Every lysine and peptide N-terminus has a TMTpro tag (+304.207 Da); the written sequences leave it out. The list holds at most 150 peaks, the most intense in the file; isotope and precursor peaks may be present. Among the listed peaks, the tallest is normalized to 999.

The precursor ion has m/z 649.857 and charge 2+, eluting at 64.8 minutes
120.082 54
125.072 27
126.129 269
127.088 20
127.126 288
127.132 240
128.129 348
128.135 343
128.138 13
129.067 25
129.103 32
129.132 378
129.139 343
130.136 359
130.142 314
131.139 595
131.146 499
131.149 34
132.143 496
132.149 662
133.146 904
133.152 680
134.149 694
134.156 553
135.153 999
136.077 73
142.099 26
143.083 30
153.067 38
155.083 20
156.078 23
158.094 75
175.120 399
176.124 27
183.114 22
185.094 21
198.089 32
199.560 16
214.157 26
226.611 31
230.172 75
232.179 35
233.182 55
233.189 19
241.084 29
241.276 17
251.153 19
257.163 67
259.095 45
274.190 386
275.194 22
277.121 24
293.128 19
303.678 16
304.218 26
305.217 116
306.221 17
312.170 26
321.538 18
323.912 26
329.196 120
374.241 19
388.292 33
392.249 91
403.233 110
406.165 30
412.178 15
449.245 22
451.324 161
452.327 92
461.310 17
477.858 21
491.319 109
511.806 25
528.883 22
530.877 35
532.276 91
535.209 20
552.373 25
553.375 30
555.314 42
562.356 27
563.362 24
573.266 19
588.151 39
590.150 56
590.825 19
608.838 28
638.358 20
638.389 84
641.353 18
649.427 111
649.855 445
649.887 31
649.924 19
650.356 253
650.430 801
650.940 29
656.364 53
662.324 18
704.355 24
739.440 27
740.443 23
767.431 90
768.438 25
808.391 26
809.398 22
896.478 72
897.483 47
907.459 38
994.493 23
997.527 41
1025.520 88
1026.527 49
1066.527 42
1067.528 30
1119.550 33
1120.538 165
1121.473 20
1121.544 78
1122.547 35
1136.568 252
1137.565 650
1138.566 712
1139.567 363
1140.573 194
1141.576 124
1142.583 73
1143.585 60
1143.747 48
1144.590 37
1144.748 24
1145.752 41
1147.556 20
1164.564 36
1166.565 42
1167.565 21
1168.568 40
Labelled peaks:
m/z 175.12: y1+ +R
m/z 274.19: y2+ +V
m/z 403.23: y3+ +E
m/z 532.28: y4+ +E
m/z 808.39: y6+ +FE
m/z 907.46: y7+ +V
m/z 392.25: b1+ +S
m/z 491.32: b2+ +V
m/z 638.39: b3+ +F
m/z 767.43: b4+ +E
m/z 896.48: b5+ +E
m/z 1025.52: b6+ +E
m/z 158.09: y1-NH3+
m/z 257.16: y2-NH3+
m/z 739.44: a4+
m/z 997.53: a6+
m/z 649.86: p++
m/z 406.17: internal FEE
m/z 535.21: internal FEEE
m/z 120.08: imm(F)
m/z 305.22: intact tag
m/z 126.13: reporter ion
m/z 127.13: reporter ion
m/z 127.13: reporter ion
m/z 128.13: reporter ion
m/z 128.14: reporter ion
m/z 128.14: reporter ion
m/z 129.13: reporter ion
m/z 129.14: reporter ion
m/z 130.14: reporter ion
m/z 130.14: reporter ion
m/z 131.14: reporter ion
m/z 131.15: reporter ion
m/z 131.15: reporter ion
m/z 132.14: reporter ion
m/z 132.15: reporter ion
m/z 133.15: reporter ion
m/z 133.15: reporter ion
m/z 134.15: reporter ion
m/z 134.16: reporter ion
m/z 135.15: reporter ion
m/z 176.12: y1+ M+1
m/z 275.19: y2+ M+1
m/z 306.22: intact tag M+1
m/z 650.36: p++ M+1
m/z 740.44: a4+ M+1
m/z 768.44: b4+ M+1
m/z 809.40: y6+ M+1
m/z 897.48: b5+ M+1
m/z 1026.53: b6+ M+1
Proposed peptide: SVFEEEVR (prob. 0.99)
Theoretical neutral mass: 1297.6839 Da
From protein: Lamin-B2 (Lmnb2, P21619)
Protein's organism: Mus musculus
Measured neutral mass: 1297.699 Da
Residues whose order the peaks leave open: none

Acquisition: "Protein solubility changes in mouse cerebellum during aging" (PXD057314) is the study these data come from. The sample derives from Mus musculus. The sample: run type: fraction series; material: cerebellum; fraction: 42. Digestion of the proteins employed trypsin. Instrument: Orbitrap Exploris 480, HCD.